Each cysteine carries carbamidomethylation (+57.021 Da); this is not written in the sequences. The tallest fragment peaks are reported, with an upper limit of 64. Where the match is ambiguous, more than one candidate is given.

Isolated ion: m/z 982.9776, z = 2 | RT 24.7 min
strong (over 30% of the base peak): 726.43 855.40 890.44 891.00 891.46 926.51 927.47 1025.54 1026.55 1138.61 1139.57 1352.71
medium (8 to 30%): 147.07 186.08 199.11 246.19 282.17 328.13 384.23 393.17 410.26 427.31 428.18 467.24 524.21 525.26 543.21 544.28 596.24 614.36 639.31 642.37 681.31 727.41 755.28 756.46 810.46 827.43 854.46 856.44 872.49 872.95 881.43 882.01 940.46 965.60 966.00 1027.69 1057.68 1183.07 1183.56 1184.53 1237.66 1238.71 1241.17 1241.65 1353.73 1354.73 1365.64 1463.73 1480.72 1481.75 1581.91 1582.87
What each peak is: 147.07: y(1) +K, 246.19: y(2) +V, 524.21: y(4) +YD, 639.31: y(5) +D, 726.43: y(6) +S, 855.40: y(7) +E, 926.51: y(8) +A, 1025.54: y(9) +V, 1138.61: y(10) +I, 1237.66: y(11) +V, 1352.71: y(12) +D, 1480.72: y(13) +Q, 1581.91: y(14) +T, 890.44: y(16)++ +PT, 186.08: b(2) +AN, 384.23: b(4) +PT, 827.43: b(8), 940.46: b(9) +I, 1463.73: y(13)-NH3, 467.24: b(5)-H2O, 596.24: b(6)-NH3, 810.46: b(8)-NH3, 856.44: y(7) isotope, 927.47: y(8) isotope, 1026.55: y(9) isotope, 1139.57: y(10) isotope, 1238.71: y(11) isotope, 1353.73: y(12) isotope, 1481.75: y(13) isotope
Candidate: ANPTTQDVIVAESDYDVK (prob. 0.99)
Modifications: none | Formula: C84H133N21O33 | Theoretical neutral mass: 1963.9375 Da | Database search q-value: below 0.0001 | Protein match: Imidazole glycerol phosphate synthase subunit HisH (hisH, A9A5X2) | Residues: 146-163 | Protein's organism: Nitrosopumilus maritimus | Observed mass: 1963.941 Da | Residues whose order the peaks leave open: A1-N2, P3-T4, Y15-D16

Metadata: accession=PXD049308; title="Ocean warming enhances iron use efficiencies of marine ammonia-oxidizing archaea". Species sampled: Nitrosopumilus maritimus SCM1. Recorded for this sample: strain: SCM1; material: whole cells; medium: trace metal clean medium with 1 mM ammonia. The peptides come from proteins digested with trypsin. Instrument used: Orbitrap Fusion. Fragment tolerance: 0.5 m/z.